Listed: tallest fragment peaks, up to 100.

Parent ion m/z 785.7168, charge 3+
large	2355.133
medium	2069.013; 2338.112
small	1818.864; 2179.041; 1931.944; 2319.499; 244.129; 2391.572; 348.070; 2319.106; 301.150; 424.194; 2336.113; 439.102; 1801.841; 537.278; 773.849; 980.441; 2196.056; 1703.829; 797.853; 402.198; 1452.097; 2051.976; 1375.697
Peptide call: SAQHLDNVDQTGPKAWKGSTTN [60%]; alternatively something unlisted [40%]
Explained peaks: 424.194 -> b4, 537.278 -> b5, 980.441 -> b9, 1375.697 -> y13, 1703.829 -> y16, 1801.841 -> y17-NH3, 1818.864 -> y17, 1931.944 -> y18, 2051.976 -> y19-NH3, 2069.013 -> y19, 2179.041 -> y20-H2O, 2355.133 -> precursor

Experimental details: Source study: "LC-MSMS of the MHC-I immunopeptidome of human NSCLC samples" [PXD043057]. Species: Homo sapiens. Sample conditions: material: lung tumor tissue; clinical group: non-small cell lung carcinoma; extract: MHC class I immunoprecipitation (W6/32), eluted peptides. Measurement was carried out with no protease digestion. The instrument was orbitrap.